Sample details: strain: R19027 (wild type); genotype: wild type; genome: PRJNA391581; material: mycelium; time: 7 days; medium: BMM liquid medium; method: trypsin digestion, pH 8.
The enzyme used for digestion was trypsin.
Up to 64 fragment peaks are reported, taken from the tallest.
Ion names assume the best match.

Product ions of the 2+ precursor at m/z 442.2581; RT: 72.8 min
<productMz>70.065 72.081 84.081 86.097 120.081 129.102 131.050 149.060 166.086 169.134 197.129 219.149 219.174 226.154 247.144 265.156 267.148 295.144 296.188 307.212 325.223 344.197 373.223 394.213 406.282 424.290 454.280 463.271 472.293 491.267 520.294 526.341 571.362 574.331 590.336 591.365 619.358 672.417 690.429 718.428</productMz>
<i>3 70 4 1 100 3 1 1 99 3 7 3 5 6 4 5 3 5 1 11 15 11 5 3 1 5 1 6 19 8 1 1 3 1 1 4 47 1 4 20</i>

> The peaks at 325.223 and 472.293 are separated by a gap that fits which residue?
The observed gap, 147.070, agrees with the residue mass of phenylalanine (F), 147.068.

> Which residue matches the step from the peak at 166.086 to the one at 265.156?
The match is valine (V): gap 99.070, residue mass 99.068.

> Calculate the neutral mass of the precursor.
Subtract 1.00728 from the m/z and multiply the result by 2: 882.502 Da.

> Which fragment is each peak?
70.07 [immonium P], 72.08 [immonium V], 84.08 [immonium K-NH3], 120.08 [immonium F], 166.09 [y1], 169.13 [internal PV-CO], 197.13 [internal PV], 226.15 [b2], 247.14 [y2-H2O], 265.16 [y2], 267.15 [internal FF-CO], 295.14 [internal FF], 307.21 [b3-H2O], 325.22 [b3], 344.20 [internal PVF], 394.21 [y3-H2O], 454.28 [b4-H2O], 472.29 [b4], 491.27 [internal PVFF], 590.34 [internal PVFFV], 591.37 [a5], 619.36 [b5], 690.43 [a6], 718.43 [b6]

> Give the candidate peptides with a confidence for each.
KPVFFVF
Reliability: 0.95

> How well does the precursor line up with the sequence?
A theoretical m/z of 442.2575 puts the error at +1.5 ppm.

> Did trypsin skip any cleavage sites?
None were missed.